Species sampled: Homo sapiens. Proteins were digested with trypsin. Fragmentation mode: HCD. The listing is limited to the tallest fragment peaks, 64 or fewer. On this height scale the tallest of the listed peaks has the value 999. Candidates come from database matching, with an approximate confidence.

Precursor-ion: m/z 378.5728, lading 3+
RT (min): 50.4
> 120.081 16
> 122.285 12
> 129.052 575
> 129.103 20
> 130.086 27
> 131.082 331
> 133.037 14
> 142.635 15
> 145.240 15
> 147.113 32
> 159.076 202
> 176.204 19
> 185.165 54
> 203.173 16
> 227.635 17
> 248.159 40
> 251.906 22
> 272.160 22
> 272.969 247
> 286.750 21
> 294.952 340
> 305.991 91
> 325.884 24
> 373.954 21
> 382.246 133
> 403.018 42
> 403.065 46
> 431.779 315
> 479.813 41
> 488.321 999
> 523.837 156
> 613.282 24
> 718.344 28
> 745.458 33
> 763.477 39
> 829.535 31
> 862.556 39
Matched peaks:
  120.081 imm F
  129.103 y1-H2O
  130.086 y1-NH3
  131.082 a2
  147.113 y1
  159.076 b2
  248.159 y2
  272.160 b3
  325.884 y8+++
  382.246 y6++
  431.779 y7++
  479.813 y8-NH3++
  488.321 y8++
  523.837 y9++
  763.477 y6
  862.556 y7
Best candidate: SALVVRFLTK
Certainty: confident
Mods: none; Share of listed intensity explained: 59%; Protein match: Ras-related and estrogen-regulated growth inhibitor (RERG, Q96A58); Protein positions: 20-29; Neutral mass: 1132.697 Da; Order taken from the database: V5-L8